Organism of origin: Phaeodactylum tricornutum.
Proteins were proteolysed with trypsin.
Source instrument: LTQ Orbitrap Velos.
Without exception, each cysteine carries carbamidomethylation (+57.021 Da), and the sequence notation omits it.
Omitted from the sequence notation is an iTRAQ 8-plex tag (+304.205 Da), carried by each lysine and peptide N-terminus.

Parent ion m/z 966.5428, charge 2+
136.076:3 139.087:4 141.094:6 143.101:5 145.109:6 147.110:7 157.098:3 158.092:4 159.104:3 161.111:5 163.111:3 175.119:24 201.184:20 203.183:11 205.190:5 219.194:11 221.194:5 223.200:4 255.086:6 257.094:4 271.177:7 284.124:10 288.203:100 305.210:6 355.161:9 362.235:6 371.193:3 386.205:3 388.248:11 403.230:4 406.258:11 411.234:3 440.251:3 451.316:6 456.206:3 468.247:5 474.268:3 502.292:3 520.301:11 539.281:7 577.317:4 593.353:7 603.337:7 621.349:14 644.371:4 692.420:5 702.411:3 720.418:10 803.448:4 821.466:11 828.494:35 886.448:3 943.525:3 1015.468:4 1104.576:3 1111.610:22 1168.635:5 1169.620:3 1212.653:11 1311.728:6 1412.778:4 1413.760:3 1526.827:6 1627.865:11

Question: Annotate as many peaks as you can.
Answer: {"175.119": "y1", "288.203": "y2", "403.230": "y3", "474.268": "y4", "644.371": "y6", "828.494": "y8", "943.525": "y9", "1111.610": "y11", "1212.653": "y12", "1311.728": "y13", "1412.778": "y14", "1526.827": "y15", "406.258": "b1", "520.301": "b2", "621.349": "b3", "720.418": "b4", "821.466": "b5", "1104.576": "b8", "158.092": "y1-NH3", "271.177": "y2-NH3", "386.205": "y3-NH3", "502.292": "b2-H2O", "603.337": "b3-H2O", "702.411": "b4-H2O", "803.448": "b5-H2O", "1627.865": "b14-NH3", "593.353": "a3", "692.420": "a4", "284.124": "internal PAD", "355.161": "internal PADA", "371.193": "internal ADAL", "468.247": "internal PADAL", "539.281": "internal PADALA", "305.210": "intact tag"}

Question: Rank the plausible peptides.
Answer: TNTVTPADALAVADLR - high

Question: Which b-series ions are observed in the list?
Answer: b1, b2, b3, b4, b5 and b8.

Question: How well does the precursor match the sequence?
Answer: The theoretical m/z is 966.5388, which gives an error of +4.1 ppm.